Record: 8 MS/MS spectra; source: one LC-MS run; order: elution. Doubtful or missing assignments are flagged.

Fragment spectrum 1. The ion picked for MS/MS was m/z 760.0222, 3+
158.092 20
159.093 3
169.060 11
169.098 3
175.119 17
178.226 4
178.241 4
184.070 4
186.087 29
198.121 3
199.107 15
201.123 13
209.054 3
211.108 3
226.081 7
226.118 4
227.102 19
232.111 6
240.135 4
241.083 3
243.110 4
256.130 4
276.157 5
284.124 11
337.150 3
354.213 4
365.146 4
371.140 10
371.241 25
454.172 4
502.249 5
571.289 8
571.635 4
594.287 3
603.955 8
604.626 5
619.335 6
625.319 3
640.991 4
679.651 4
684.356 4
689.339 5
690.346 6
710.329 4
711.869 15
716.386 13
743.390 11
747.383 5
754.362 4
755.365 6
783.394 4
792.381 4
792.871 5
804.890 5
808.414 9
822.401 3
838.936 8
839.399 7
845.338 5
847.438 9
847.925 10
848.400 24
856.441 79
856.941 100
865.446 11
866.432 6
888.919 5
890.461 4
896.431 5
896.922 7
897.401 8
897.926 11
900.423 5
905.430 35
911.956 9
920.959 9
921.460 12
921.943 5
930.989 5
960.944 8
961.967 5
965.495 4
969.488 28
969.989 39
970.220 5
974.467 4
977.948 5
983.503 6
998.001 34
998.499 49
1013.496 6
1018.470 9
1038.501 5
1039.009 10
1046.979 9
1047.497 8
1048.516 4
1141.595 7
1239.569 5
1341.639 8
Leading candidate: NAGPEPETSRPSPLGSYS[+79.9663]PVR
Match confidence: 65%
Alternative assignments: NAGPEPETSRPSPLGS[+79.9663]YSPVR (confidence 30%)
Too few site-determining ions to place the modification firmly.
Protein: AP-4 complex accessory subunit RUSC2 (Rusc2, Q80U22); Taxon: Mus musculus
Peak labels for the leading candidate: 175.119 (y1), 371.241 (y3), 1239.569 (y11), 792.381 (y14^2), 905.430 (y16^2), 1018.470 (y18^2), 1046.979 (y19^2), 186.087 (b2), 243.110 (b3), 354.213 (y3-NH3), 690.346 (y6-H3PO4), 747.383 (y7-H3PO4), 1141.595 (y11-H3PO4), 689.339 (y12-H2O^2), 743.390 (y14-H3PO4^2), 848.400 (y15-NH3^2), 856.441 (y16-H3PO4^2), 896.431 (y16-H2O^2), 896.922 (y16-NH3^2), 920.959 (y17-H3PO4^2), 960.944 (y17-H2O^2), 969.488 (y18-H3PO4^2), 998.001 (y19-H3PO4^2), 169.060 (b2-NH3), 226.081 (b3-NH3), 158.092 (a2), 226.118 (int AGP), 284.124 (int GPE), 856.941 (y16-H3PO4^2 isotope), 921.460 (y17-H3PO4^2 isotope), 969.989 (y18-H3PO4^2 isotope), 998.499 (y19-H3PO4^2 isotope)

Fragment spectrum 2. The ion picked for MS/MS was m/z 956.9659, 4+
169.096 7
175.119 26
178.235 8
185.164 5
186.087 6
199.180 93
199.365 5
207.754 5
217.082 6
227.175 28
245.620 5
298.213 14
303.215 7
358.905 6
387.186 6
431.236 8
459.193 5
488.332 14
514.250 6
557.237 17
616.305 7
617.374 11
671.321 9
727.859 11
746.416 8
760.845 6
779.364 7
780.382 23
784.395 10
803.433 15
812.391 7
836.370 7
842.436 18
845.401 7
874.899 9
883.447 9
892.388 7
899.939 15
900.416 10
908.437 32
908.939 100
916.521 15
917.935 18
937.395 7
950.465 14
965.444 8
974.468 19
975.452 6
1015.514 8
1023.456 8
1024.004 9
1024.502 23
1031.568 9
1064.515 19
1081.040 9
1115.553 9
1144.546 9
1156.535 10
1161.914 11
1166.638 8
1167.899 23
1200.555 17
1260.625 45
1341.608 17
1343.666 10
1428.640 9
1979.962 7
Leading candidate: LIAASSRPNQAGSEGQLVLSSSQSEES[+79.9663]DLGEEGKKR
Match confidence: 30%
Alternative assignments: LIAASSRPNQAGSEGQLVLSSSQS[+79.9663]EESDLGEEGKKR (confidence 25%); LIAASSRPNQAGSEGQLVLSSS[+79.9663]QSEESDLGEEGKKR (confidence 10%); LIAASSRPNQAGSEGQLVLSS[+79.9663]SQSEESDLGEEGKKR (confidence 10%)
Too few site-determining ions to place the modification firmly.
Peak labels for the leading candidate: 175.119 (y1), 303.215 (y2), 488.332 (y4), 617.374 (y5), 746.416 (y6), 803.433 (y7), 916.521 (y8), 836.370 (y14^2), 1023.456 (y18^2), 900.416 (y34^4), 227.175 (b2), 298.213 (b3), 1166.638 (b12), 784.395 (b16^2), 917.935 (y17-H3PO4^2), 974.468 (y18-H3PO4^2), 1024.004 (y19-H3PO4^2), 199.180 (a2), 1024.502 (y19-H3PO4^2 isotope)

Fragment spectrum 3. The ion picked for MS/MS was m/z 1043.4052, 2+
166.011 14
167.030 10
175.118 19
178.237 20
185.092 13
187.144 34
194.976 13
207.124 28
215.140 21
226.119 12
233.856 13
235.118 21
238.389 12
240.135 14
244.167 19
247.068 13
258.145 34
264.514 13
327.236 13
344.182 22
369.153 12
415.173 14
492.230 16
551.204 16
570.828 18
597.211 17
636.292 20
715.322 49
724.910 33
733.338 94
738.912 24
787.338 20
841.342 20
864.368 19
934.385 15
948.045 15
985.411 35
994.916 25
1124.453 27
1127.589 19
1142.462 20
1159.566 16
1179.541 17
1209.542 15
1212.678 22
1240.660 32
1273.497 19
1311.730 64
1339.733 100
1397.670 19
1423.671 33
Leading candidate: [-17.0265]-QSS[+79.9663]FPHC[+57.0215]SDLMPSGSEEK
Match confidence: 45%
Alternative assignments: [-17.0265]-QS[+79.9663]SFPHC[+57.0215]SDLMPSGSEEK (confidence 45%)
Too few site-determining ions to place the modification firmly.
Protein: Potassium voltage-gated channel subfamily A member 4 (Kcna4, Q61423); Taxon: Mus musculus
Peak labels for the leading candidate: 492.230 (y4), 636.292 (y6), 733.338 (y7), 864.368 (y8), 1179.541 (y11), 787.338 (y14^2), 258.145 (y2-H2O), 715.322 (y7-H2O), 1124.453 (b10-H3PO4), 597.211 (int PHC[+57.0215]SD)

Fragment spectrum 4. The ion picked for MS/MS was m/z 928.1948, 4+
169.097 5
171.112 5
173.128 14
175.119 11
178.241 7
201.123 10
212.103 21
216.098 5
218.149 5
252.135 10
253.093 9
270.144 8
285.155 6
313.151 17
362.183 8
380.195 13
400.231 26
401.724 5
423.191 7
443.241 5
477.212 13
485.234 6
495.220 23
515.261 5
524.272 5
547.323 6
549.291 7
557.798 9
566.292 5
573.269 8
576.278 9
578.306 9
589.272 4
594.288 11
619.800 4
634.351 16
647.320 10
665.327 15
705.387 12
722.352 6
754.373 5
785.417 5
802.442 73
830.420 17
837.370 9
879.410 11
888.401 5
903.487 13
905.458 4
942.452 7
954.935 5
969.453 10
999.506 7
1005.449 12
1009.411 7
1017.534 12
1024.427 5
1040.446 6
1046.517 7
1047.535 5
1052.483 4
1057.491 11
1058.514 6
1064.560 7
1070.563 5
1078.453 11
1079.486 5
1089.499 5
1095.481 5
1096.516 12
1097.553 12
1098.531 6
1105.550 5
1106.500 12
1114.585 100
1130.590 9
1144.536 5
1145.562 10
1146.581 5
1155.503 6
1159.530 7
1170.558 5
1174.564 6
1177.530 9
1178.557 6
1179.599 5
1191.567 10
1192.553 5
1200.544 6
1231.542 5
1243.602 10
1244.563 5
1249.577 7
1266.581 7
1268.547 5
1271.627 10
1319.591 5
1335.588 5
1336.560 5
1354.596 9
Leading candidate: EIHDVAGDGDSLGSPGPTRS[+79.9663]PSLGNVPNTPASTISAR
Match confidence: 35%
Alternative assignments: EIHDVAGDGDSLGS[+79.9663]PGPTRSPSLGNVPNTPASTISAR (confidence 35%); EIHDVAGDGDSLGSPGPTRSPS[+79.9663]LGNVPNTPASTISAR (confidence 10%); EIHDVAGDGDS[+79.9663]LGSPGPTRSPSLGNVPNTPASTISAR (confidence 10%)
Too few site-determining ions to place the modification firmly.
Protein: Centrosomal protein of 170 kDa protein B (Cep170b, Q80U49); Taxon: Mus musculus
Peak labels for the leading candidate: 175.119 (y1), 547.323 (y5), 634.351 (y6), 705.387 (y7), 802.442 (y8), 401.724 (y8^2), 903.487 (y9), 1017.534 (y10), 1114.585 (y11), 557.798 (y11^2), 380.195 (b3), 495.220 (b4), 594.288 (b5), 665.327 (b6), 722.352 (b7), 837.370 (b8), 1009.411 (b10), 1266.581 (b13), 785.417 (y8-NH3), 443.241 (y9-H2O^2), 999.506 (y10-H2O), 1097.553 (y11-NH3), 549.291 (y11-NH3^2), 1170.558 (y23-NH3^2), 362.183 (b3-H2O), 477.212 (b4-H2O), 576.278 (b5-H2O), 647.320 (b6-H2O), 1078.453 (b11-H2O), 1335.588 (b14-H2O), 566.292 (a5), 169.097 (int PA), 171.112 (int VA), 173.128 (int SL-CO), 201.123 (int SL), 212.103 (int PN), 216.098 (int NT), 252.135 (int PGP), 253.093 (int HD), 270.144 (int TPA), 285.155 (int LGN), 313.151 (int PNT)

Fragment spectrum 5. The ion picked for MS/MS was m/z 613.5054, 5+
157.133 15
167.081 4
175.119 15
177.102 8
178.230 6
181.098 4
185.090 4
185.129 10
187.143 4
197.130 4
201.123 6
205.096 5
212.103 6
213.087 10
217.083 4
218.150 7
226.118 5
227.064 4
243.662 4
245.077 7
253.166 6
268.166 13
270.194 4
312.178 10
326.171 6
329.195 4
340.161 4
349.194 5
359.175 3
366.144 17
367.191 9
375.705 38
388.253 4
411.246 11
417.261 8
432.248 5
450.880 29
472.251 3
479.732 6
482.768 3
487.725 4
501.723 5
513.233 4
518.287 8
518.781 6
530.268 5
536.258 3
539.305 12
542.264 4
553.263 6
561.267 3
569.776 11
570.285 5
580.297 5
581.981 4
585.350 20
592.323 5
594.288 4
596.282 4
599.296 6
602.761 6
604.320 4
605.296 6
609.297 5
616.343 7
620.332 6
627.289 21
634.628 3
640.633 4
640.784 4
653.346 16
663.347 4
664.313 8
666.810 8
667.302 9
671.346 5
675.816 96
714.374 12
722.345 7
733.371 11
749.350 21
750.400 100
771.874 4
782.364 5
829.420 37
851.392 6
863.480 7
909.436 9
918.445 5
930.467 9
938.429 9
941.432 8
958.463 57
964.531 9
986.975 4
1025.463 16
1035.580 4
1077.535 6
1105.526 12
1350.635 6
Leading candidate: LAT[+79.9663]PEDKQDIDKQYVGFATLPNQVHR
Match confidence: 90%
Alternative assignments: LATPEDKQDIDKQY[+79.9663]VGFATLPNQVHR (confidence 10%)
Too few site-determining ions to place the modification firmly.
Modified residues: phosphorylation on T3; Molecular formula: C132H208N37O45P; Backbone bonds with an ion: 13 of 25; Protein: Septin-5 (Septin5, Q9Z2Q6); Taxon: Mus musculus
Peak labels for the leading candidate: 175.119 (y1), 312.178 (y2), 411.246 (y3), 539.305 (y4), 653.346 (y5), 750.400 (y6), 375.705 (y6^2), 863.480 (y7), 432.248 (y7^2), 964.531 (y8), 482.768 (y8^2), 518.287 (y9^2), 620.332 (y11^2), 185.129 (b2), 366.144 (b3), 941.432 (b16^2), 733.371 (y6-NH3), 367.191 (y6-NH3^2), 268.166 (b3-H3PO4), 157.133 (a2), 340.161 (int PNQ)

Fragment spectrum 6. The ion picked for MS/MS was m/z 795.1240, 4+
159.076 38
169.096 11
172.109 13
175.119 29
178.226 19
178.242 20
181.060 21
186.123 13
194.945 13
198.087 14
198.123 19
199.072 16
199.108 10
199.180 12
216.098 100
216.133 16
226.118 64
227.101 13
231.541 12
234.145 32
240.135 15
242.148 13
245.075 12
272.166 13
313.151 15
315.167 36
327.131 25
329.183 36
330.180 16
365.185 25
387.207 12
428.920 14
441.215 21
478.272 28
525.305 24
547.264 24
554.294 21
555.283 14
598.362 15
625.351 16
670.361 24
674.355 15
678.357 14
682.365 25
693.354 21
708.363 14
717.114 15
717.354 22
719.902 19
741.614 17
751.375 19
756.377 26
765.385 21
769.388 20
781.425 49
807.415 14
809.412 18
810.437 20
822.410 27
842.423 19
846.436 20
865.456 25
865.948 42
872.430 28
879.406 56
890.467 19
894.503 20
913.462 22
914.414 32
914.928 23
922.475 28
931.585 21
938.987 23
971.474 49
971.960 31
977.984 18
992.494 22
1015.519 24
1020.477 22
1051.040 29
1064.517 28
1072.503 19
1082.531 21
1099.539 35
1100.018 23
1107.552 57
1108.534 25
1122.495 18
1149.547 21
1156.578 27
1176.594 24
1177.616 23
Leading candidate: SAGPQSQLLASVIAEKS[+79.9663]RS[+79.9663]PSTESQLMSK
Match confidence: 45%
Alternative assignments: SAGPQSQLLASVIAEKSRS[+79.9663]PS[+79.9663]TESQLMSK (confidence 10%); SAGPQSQLLAS[+79.9663]VIAEKSRS[+79.9663]PSTESQLMSK (confidence 10%); SAGPQSQLLASVIAEKSRS[+79.9663]PST[+79.9663]ESQLMSK (confidence 5%)
Too few site-determining ions to place the modification firmly.
Peak labels for the leading candidate: 234.145 (y2), 365.185 (y3), 478.272 (y4), 693.354 (y6), 822.410 (y7), 1107.552 (y10), 159.076 (b2), 216.098 (b3), 313.151 (b4), 441.215 (b5), 769.388 (b8), 216.133 (y2-H2O), 914.414 (y16-H3PO4^2), 1020.477 (y18-H3PO4^2), 1099.539 (y20-H3PO4^2), 198.087 (b3-H2O), 751.375 (b8-H2O), 865.456 (b9-NH3), 226.118 (int AGP), 329.183 (int SQL), 554.294 (int PQSQL)

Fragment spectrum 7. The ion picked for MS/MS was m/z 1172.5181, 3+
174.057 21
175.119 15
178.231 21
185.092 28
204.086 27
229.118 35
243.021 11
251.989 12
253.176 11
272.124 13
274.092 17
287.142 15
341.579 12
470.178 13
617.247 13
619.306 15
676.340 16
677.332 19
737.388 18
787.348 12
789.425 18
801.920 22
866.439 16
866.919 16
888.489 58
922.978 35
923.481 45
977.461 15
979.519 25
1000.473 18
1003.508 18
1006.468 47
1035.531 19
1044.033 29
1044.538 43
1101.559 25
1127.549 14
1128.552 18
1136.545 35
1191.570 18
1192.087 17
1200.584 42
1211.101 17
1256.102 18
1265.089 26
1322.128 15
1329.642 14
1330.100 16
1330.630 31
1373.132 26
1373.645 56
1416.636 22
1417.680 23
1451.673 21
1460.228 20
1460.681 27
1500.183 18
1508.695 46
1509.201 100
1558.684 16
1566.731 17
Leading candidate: [+42.0106]-MLDPSSSEEES[+79.9663]DEILEEERGKDVLGSAASGAR
Match confidence: 95%
Modified residues: acetylation on the N-terminus and phosphorylation on S11; Molecular formula: C139H228N39O63PS; Backbone bonds with an ion: 15 of 31; Protein: Calcium-dependent secretion activator 1 (Cadps, Q80TJ1); Taxon: Mus musculus
Peak labels: 175.119 (y1), 619.306 (y7), 676.340 (y8), 789.425 (y9), 888.489 (y10), 1003.508 (y11), 737.388 (y15^2), 801.920 (y16^2), 866.439 (y17^2), 922.978 (y18^2), 979.519 (y19^2), 1044.033 (y20^2), 1101.559 (y21^2), 174.057 (b1), 287.142 (b2), 1035.531 (y20-NH3^2), 1200.584 (y23-H3PO4^2), 1265.089 (y24-H3PO4^2), 1329.642 (y25-H3PO4^2), 1373.132 (y26-H3PO4^2), 1416.636 (y27-H3PO4^2), 1500.183 (y28-H2O^2), 1508.695 (y29-H3PO4^2), 272.124 (int PSS), 923.481 (y18^2 isotope), 1044.538 (y20^2 isotope), 1373.645 (y26-H3PO4^2 isotope), 1509.201 (y29-H3PO4^2 isotope)

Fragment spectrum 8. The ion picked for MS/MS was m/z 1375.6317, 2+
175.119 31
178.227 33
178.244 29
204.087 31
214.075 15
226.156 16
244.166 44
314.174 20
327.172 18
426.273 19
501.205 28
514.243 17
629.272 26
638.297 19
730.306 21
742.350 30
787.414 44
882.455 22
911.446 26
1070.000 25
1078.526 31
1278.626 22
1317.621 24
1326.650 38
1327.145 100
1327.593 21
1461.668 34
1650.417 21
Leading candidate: ALEAELDAQHLSETFDNIDNLS[+79.9663]PK
Match confidence: 90%
Modified residues: phosphorylation on S22; Molecular formula: C115H181N30O46P; Backbone bonds with an ion: 7 of 23; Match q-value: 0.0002; Protein: Adenomatous polyposis coli protein (Apc, Q61315); Taxon: Mus musculus
Peak labels: 244.166 (y2), 638.297 (y5), 314.174 (b3), 514.243 (b5), 742.350 (b7), 1078.526 (b10), 1278.626 (b12), 226.156 (y2-H2O), 426.273 (y4-H3PO4), 882.455 (y8-H3PO4), 1461.668 (y13-H3PO4), 1326.650 (parent-H3PO4^2), 1327.145 (parent-H3PO4^2 isotope)

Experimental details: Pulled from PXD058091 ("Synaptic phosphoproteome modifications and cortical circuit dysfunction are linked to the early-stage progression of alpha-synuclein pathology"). The sample was taken from Mus musculus. Sample details: strain: C57; material: sensorimotor cortex homogenate; treatment: alpha-synuclein preformed fibrils; time: 3 months post-injection; extract: phosphopeptide enrichment (PolyMAC). Protease for the digest: trypsin. The measurements used Orbitrap Fusion Lumos as the mass spectrometer and HCD for fragmentation.